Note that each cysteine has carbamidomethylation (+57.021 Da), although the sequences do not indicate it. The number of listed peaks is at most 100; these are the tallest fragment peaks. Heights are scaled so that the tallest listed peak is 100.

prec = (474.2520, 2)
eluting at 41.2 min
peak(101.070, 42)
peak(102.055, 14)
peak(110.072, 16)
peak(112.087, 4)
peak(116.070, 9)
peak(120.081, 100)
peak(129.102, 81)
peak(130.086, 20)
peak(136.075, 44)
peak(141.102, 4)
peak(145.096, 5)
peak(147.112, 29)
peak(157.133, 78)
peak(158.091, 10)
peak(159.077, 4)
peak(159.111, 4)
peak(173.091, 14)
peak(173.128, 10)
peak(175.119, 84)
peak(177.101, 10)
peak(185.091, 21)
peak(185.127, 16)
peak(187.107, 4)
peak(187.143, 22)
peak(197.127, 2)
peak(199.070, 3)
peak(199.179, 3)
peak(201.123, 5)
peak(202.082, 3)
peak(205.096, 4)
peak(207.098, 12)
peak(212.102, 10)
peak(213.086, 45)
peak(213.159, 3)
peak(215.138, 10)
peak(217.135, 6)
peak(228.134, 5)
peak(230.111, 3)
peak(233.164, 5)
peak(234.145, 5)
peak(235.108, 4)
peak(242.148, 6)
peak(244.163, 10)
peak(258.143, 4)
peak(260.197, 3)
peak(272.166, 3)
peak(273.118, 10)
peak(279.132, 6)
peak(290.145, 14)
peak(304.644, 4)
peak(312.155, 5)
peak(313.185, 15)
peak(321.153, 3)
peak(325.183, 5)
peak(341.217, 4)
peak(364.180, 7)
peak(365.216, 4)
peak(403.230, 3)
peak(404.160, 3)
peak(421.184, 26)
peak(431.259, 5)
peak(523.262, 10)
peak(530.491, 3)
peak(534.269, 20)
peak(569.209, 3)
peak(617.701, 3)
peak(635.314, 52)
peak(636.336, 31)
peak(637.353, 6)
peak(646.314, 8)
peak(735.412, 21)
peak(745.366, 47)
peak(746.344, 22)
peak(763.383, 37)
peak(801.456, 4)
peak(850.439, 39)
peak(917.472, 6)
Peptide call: ALQTLMDR (prob. 99%)
Modified residues: none
Chemical formula: C39H70N12O13S
Calculated monoisotopic mass: 946.4906 Da
Intensity explained: 36%
Bonds covered: 6 of 7
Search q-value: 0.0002
Source protein: Tyrosine--tRNA ligase (tyrS, A0AA87NVM3)
Protein positions: 20-27
Peak annotations: 175.119 = y1; 290.145 = y2; 421.184 = y3; 534.269 = y4; 635.314 = y5; 185.127 = b2; 313.185 = b3; 158.091 = y1-NH3; 273.118 = y2-NH3; 404.160 = y3-NH3; 745.366 = y6-H2O; 746.344 = y6-NH3; 157.133 = a2; 101.070 = imm(Q); 112.087 = imm(R-NH3)

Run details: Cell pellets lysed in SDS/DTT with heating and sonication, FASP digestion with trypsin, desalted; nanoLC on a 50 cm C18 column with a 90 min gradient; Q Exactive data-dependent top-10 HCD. Recorded for this sample: material: cell pellet. The peptides result from digestion with trypsin. Acquisition was done on Q Exactive.